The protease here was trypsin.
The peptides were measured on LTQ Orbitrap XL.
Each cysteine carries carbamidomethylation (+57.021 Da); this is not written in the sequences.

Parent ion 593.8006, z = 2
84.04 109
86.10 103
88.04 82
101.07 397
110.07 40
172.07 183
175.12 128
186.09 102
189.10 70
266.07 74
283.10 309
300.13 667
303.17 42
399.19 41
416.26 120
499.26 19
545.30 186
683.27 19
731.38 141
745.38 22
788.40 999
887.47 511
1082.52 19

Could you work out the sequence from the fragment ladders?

Converting the precursor at m/z 593.8006 (2+) to neutral mass gives 1185.587 Da.

From a start of water plus a proton (19.018), the y ions read from the C-terminal end:
y1 175.12: +156.10 = R
y2 303.17: +128.05 = Q
y3 416.26: +113.09 = L/I
y4 545.30: +129.04 = E
y5 731.38: +186.08 = W
y6 788.40: +57.02 = G
y7 887.47: +99.07 = V
Last y -> MH+ (whole peptide): 299.12 = residues not identified by this step

The b ladder begins at 1.007 (a proton) and is read from the N-terminus:
b2 172.07: +171.06 = a gap that fits G + N (order open)
b3 300.13: +128.06 = Q
b4 399.19: +99.06 = V

Combined: (171.06 Da)QVGWELQR. These steps give only the mass of each gap. I and L are not distinguished.

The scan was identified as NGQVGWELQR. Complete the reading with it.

The gap of 171.06 is NG, calculated 171.064.
Peptide mass: 1185.589 Da (calculated).

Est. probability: 0.99
Explained peaks:
mz,ion
788.40,y6
300.13,b3
887.47,y7
101.07,Imm-Q
283.10,b3-NH3
545.30,y4
172.07,b2
731.38,y5
175.12,y1
416.26,y3
84.04,Imm-E-H2O
86.10,Imm-L/I
186.09,int GQ
303.17,y2
399.19,b4
499.26,y8-H2O++